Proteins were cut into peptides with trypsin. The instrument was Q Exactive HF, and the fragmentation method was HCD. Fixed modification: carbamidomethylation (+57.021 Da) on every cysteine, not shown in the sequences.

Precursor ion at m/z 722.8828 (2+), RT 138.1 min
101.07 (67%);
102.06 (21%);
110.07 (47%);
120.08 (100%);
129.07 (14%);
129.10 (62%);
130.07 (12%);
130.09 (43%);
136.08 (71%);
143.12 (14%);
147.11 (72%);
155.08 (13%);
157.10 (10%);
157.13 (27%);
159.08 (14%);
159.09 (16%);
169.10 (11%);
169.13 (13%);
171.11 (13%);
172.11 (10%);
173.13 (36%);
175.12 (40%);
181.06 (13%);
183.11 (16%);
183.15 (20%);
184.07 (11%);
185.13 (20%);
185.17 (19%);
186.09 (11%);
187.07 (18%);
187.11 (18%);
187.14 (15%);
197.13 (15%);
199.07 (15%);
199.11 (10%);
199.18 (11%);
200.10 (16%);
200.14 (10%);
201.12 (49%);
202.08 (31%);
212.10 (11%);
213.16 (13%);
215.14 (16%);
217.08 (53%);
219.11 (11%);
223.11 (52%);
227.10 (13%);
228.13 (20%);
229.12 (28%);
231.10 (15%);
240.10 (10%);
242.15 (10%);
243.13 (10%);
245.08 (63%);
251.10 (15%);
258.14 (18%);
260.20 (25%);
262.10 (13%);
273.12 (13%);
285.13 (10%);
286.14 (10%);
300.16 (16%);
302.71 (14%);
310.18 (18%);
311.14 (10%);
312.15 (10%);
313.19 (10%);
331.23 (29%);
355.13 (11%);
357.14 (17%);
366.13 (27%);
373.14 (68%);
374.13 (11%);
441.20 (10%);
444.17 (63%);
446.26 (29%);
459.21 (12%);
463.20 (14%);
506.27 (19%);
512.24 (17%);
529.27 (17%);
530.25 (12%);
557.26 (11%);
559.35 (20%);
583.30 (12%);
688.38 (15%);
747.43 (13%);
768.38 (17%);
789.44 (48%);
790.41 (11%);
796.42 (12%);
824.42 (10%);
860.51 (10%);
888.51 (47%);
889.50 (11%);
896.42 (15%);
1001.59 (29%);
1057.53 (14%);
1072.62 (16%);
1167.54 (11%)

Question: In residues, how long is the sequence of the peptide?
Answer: The peptide has 13 residues.

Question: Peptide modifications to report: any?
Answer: No reportable modification.

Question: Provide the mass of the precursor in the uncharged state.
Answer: Neutral mass = 2 × (m/z − 1.00728) = 1443.751 Da.

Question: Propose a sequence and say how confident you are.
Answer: DEQALVTEIDALK
ID confidence: confident

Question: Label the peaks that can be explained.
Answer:
101.07	Q immonium
102.06	E immonium
129.10	y1-H2O
130.09	y1-NH3
147.11	y1
217.08	a2
245.08	b2
260.20	y2
300.16	int IDA
313.19	int QAL
331.23	y3
355.13	b3-H2O
373.14	b3
444.17	b4
446.26	y4
459.21	int TEID
557.26	b5
559.35	y5
688.38	y6
789.44	y7
888.51	y8
1001.59	y9
1072.62	y10

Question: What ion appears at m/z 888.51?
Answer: m/z 888.51 is y8: the last 8 residues (VTEIDALK), charge 1+.

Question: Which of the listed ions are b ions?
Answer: b2, b3, b4 and b5.

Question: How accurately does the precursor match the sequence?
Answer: The computed m/z is 722.8801; the error is therefore +3.7 ppm.

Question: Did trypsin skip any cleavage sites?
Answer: Zero missed sites.